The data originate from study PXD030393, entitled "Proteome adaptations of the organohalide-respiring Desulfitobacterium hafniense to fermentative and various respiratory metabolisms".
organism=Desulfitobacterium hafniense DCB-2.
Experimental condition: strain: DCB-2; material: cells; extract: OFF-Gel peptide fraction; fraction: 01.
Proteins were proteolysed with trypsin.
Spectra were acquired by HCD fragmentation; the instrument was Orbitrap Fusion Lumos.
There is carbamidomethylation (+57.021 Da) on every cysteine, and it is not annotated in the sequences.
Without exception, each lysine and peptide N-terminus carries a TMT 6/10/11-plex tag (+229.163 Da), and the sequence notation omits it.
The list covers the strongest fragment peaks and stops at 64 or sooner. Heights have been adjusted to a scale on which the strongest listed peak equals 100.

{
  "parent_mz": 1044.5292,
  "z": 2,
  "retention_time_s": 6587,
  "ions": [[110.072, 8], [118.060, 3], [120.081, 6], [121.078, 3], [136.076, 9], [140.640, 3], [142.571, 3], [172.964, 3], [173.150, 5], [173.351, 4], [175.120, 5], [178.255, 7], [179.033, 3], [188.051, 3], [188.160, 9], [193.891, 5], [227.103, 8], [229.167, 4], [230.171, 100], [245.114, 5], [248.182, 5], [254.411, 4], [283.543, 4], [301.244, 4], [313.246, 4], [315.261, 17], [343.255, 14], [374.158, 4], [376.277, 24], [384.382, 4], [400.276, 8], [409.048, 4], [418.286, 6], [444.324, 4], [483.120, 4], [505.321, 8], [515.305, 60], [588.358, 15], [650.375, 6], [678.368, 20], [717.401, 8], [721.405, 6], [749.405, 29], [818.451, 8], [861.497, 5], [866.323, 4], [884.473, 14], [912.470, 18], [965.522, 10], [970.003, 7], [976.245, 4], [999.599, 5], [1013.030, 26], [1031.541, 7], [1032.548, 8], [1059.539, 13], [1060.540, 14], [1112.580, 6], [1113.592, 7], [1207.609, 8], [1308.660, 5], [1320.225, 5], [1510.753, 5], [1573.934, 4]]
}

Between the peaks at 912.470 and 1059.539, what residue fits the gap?
The interval measures 147.069 and matches phenylalanine (F), residue mass 147.068.

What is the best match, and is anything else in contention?
1. IGDYAYFFTEM(ox)EK [99%]

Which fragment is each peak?
mz,ion
120.081,imm. F
136.076,imm. Y
230.171,cleaved tag
315.261,a1
343.255,b1
376.277,y1
400.276,b2
505.321,y2
515.305,b3
588.358,y3-64
650.375,a4
678.368,b4
717.401,y4-64
749.405,b5
818.451,y5-64
884.473,a6
912.470,b6
965.522,y6-64
1031.541,a7
1032.548,a7 M+1
1059.539,b7
1060.540,b7 M+1
1112.580,y7-64
1113.592,y7-64 M+1